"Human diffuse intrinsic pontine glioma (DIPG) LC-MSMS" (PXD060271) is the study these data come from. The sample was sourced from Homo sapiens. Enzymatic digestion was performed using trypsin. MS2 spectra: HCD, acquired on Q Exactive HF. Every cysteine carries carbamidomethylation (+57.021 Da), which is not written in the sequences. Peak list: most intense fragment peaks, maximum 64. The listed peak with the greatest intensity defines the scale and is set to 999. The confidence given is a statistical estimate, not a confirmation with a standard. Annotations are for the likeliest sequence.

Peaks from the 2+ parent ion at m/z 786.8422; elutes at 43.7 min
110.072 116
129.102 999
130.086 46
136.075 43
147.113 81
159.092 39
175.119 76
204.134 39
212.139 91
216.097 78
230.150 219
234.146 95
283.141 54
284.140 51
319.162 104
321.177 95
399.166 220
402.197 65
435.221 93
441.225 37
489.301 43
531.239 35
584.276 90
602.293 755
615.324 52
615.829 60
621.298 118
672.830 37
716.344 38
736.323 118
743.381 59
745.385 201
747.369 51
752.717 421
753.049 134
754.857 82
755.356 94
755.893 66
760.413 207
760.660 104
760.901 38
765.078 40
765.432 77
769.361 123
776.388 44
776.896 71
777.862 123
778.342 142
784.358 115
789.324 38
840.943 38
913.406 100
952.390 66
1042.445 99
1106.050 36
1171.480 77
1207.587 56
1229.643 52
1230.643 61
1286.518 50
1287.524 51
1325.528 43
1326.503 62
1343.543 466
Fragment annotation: {"147.113": "y1", "234.146": "y2", "321.177": "y3", "435.221": "y4", "621.298": "y5", "784.358": "y6", "913.406": "y7", "1042.445": "y8", "1171.480": "y9", "1286.518": "y10", "1343.543": "y11", "736.323": "y12++", "230.150": "b2", "402.197": "b4", "531.239": "b5", "789.324": "b7", "952.390": "b8", "129.102": "y1-H2O", "130.086": "y1-NH3", "1325.528": "y11-H2O", "1326.503": "y11-NH3", "212.139": "b2-H2O", "778.342": "precursor-NH3++", "136.075": "immonium Y", "159.092": "immonium W", "1287.524": "y10 iso1"}
Peptide call: TKGDEEEYWNSSK (confidence 99%)
Elemental formula: C67H97N17O27
Calculated monoisotopic mass: 1571.6740 Da
Precursor mass error: -2.6 ppm
Cleavages seen: 12 of 12
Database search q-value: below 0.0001
Species: Homo sapiens
Precursor neutral mass: 1571.670 Da
Residues the ladder does not order: none